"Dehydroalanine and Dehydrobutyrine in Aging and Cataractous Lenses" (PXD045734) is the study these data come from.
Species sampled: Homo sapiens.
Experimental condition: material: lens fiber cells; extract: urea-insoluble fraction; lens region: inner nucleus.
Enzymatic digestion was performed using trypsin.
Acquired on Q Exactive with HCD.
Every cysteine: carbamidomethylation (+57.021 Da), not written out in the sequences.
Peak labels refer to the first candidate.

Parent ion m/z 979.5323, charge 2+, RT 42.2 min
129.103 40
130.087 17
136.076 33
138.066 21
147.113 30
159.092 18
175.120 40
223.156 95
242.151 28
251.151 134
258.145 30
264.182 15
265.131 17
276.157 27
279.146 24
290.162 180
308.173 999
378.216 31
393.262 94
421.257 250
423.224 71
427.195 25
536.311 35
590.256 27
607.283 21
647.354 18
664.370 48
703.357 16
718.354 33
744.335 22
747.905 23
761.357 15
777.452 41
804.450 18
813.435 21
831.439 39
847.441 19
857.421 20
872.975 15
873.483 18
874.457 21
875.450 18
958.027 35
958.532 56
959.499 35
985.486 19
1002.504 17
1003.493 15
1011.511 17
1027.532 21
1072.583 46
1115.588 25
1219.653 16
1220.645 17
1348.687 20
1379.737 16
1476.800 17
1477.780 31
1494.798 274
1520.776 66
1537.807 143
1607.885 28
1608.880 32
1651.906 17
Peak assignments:
y1-H2O 129.103
y1-NH3 130.087
immonium Y 136.076
y1 147.113
internal-HL-CO 223.156
internal-IQ 242.151
internal-HL 251.151
y2-H2O 258.145
y2 276.157
b3-H2O 290.162
b3 308.173
a4 393.262
b4 421.257
y3 423.224
internal-PSGGQ 427.195
y4 536.311
internal-PSGGQY 590.256
y5 664.370
y6 777.452
b9 847.441
y13-NH3 1520.776
y13 1537.807
Best hit: AVHLPSGGQYK[+43.0058]IQIFEK, strong
Chemical formula: C90H140N24O25 | Share of listed intensity explained: 66% | Backbone bonds with an ion: 9 of 16 | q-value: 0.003 | Neutral mass: 1957.050 Da